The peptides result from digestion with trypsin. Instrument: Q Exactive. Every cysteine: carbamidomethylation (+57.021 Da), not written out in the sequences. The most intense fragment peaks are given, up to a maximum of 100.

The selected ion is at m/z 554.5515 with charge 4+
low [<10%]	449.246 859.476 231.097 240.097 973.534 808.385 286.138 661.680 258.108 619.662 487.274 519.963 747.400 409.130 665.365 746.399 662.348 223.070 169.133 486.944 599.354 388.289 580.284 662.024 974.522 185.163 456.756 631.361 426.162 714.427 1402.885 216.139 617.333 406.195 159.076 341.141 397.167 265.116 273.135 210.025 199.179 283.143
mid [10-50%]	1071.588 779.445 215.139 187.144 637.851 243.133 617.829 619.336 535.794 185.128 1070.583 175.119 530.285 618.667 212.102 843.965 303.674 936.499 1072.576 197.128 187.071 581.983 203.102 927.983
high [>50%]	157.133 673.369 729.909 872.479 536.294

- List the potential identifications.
  1) LTEQGEVIASKFANPEIGRR | confident

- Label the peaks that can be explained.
  int(AS) 159.076; y1 175.119; int(GE) 187.071; a2 187.144; b2-H2O 197.128; int(TE-CO) 203.102; int(NP) 212.102; b2 215.139; int(TE) 231.097; int(EQ-H2O) 240.097; int(EI) 243.133; int(EQ) 258.108; int(GEV) 286.138; y12³⁺ 449.246; y8²⁺ 456.756; y13³⁺ 486.944; y13³⁺ isotope 487.274; y14³⁺ 519.963; y9²⁺ 530.285; y16³⁺ 581.983; y11²⁺ 637.851; y12²⁺ 673.369; y13²⁺ 729.909; y14²⁺ 779.445; y15²⁺ 843.965; y16²⁺ 872.479; y17-NH3²⁺ 927.983; y17²⁺ 936.499
Another precursor seems to contribute: AILEYPNIDQDLKK [z=3] - b2 185.128; y3 388.289; y6 746.399; y8 973.534; y9 1070.583